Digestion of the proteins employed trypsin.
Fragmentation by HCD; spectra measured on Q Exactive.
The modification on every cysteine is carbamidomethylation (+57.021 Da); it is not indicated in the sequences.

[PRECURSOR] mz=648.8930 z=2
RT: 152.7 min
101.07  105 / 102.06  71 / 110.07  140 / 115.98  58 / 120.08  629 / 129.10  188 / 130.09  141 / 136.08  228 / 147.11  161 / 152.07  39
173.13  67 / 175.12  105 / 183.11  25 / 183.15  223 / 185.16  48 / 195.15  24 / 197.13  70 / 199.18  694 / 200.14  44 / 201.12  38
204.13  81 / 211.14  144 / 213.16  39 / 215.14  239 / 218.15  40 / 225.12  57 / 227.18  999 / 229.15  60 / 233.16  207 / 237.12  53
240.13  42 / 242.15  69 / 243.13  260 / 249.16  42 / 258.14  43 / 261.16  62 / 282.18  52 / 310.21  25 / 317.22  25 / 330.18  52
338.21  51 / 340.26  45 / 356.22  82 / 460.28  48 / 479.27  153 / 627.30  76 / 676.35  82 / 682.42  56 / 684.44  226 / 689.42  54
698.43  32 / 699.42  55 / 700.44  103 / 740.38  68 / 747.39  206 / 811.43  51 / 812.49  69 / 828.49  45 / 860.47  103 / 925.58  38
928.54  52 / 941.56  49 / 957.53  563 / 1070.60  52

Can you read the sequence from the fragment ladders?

Precursor (2+) at m/z 648.8930: neutral mass 1295.771 Da.

The y ladder begins at 19.018 (water plus a proton) and is read from the C-terminus:
y1 147.11: +128.09 = K
y2 218.15: +71.04 = A
y4 460.28: +242.13 = possibly E + L/I, or K + N
y6 676.35: +216.07 = possibly D + T, or E + S
y7 747.39: +71.04 = A
y8 860.47: +113.08 = L/I
y9 957.53: +97.06 = P
MH+ - last y ion: 339.25 = residues not identified by this step

Stepping through the b ions from the N-terminus, beginning from a proton (1.007):
b2 227.18: +226.17 = possibly L/I + L/I
b3 340.26: +113.08 = L/I

The steps fix [gap 226.17]LPLA[gap 216.07][gap 242.13]AK, where a mass stands for residues that they leave open. Leu and Ile weigh the same, so both are written L.

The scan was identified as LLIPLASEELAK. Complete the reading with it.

226.17 Da is LL, whose residues add up to 226.168.
216.07 Da is SE, whose residues add up to 216.075.
242.13 Da is EL, whose residues add up to 242.127.
The whole peptide comes to 1295.770 Da, against 1295.771 measured.

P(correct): 99%
Annotated peaks:
b2: 227.18
a2: 199.18
y9: 957.53
int EL: 243.13
int EL-28: 215.14
int IP-28: 183.15
y7: 747.39
y1-18: 129.10
y1: 147.11
y9(2+): 479.27
int IP: 211.14
y1-17: 130.09
y8: 860.47
y6: 676.35
int PLASEE: 627.30
imm E: 102.06
int EL-18: 225.12
int PLA: 282.18
y4: 460.28
b3: 340.26
y2-18: 200.14
y2: 218.15
y2-17: 201.12